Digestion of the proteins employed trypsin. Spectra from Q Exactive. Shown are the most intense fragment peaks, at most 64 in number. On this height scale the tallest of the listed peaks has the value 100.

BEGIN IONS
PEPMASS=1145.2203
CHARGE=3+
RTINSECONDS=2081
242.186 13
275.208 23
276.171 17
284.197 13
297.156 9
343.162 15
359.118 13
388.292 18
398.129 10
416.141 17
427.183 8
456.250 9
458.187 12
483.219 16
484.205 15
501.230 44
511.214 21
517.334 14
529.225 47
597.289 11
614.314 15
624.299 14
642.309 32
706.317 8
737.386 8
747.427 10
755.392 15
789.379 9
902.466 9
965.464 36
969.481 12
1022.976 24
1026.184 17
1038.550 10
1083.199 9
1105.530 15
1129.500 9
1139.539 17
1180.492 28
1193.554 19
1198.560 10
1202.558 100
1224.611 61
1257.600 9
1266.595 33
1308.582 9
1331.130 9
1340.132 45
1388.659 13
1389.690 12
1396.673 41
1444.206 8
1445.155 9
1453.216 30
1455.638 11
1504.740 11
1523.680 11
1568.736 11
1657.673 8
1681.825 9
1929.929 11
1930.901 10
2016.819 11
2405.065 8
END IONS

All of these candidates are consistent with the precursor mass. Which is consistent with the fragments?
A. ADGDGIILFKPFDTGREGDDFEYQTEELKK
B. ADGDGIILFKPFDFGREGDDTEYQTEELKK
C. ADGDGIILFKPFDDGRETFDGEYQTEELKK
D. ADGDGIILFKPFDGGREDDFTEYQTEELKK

Choose C, ADGDGIILFKPFDDGRETFDGEYQTEELKK. b and y ions matched: 21 for A, 21 for B, 26 for C and 22 for D.

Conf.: confident
Assigned peaks:
m/z 1202.558: y20 2+
m/z 1224.611: y10
m/z 529.225: b6
m/z 1340.132: y22 2+
m/z 501.230: a6
m/z 1396.673: y23 2+
m/z 965.464: y16 2+
m/z 1266.595: y21 2+
m/z 642.309: b7
m/z 1453.216: y24 2+
m/z 1022.976: y17 2+
m/z 275.208: y2
m/z 511.214: b6-H2O
m/z 1193.554: y20-H2O 2+
m/z 388.292: y3
m/z 416.141: b5
m/z 1139.539: parent-NH3 3+
m/z 276.171: internal FK
m/z 1105.530: b20 2+
m/z 755.392: b8
m/z 343.162: internal GDGI
m/z 614.314: a7
m/z 517.334: y4
m/z 624.299: b7-H2O
m/z 242.186: internal LK
m/z 284.197: internal GII
m/z 359.118: b4
m/z 1389.690: b13
m/z 1929.929: y16
m/z 1523.680: b27 2+
m/z 1504.740: b14
m/z 398.129: b5-H2O
m/z 1038.550: y8
m/z 1198.560: b22 2+
m/z 1930.901: b18-NH3
m/z 747.427: y6
m/z 1257.600: y21-H2O 2+
m/z 902.466: b9
m/z 1331.130: y22-H2O 2+
m/z 1681.825: y29 2+
m/z 1083.199: y28 3+
m/z 1444.206: y24-H2O 2+
m/z 737.386: b8-H2O